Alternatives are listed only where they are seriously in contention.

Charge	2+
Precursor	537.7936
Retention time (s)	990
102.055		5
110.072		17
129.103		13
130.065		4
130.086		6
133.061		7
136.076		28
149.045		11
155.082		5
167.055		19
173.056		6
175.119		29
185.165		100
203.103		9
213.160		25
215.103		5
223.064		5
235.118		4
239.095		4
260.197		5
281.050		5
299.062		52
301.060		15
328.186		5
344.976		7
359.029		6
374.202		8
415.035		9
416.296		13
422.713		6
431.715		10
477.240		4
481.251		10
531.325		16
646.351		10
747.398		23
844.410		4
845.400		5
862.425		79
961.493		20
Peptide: IVDTDDLKR, probability 99%
Elemental formula: C45H79N13O17; Backbone bonds with an ion: 7 of 8; Measured neutral mass: 1073.573 Da; Order not shown by the fragments: L7-K8
Fragment ions:
  185.165 a2
  862.425 y7
  175.119 y1
  213.160 b2
  747.398 y6
  961.493 y8
  531.325 y4
  416.296 y3
  431.715 y7++
  646.351 y5
  481.251 y8++
  374.202 y6++
  422.713 y7-H2O++
  845.400 y7-NH3
  215.103 internal VD
  328.186 b3
  844.410 y7-H2O

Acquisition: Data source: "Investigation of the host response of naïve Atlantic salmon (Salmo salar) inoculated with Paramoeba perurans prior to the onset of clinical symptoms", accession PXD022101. Sample origin: Salmo salar. The sample: material: blood serum. Enzyme used for proteolysis: trypsin. How were the spectra acquired? On Q Exactive, using HCD.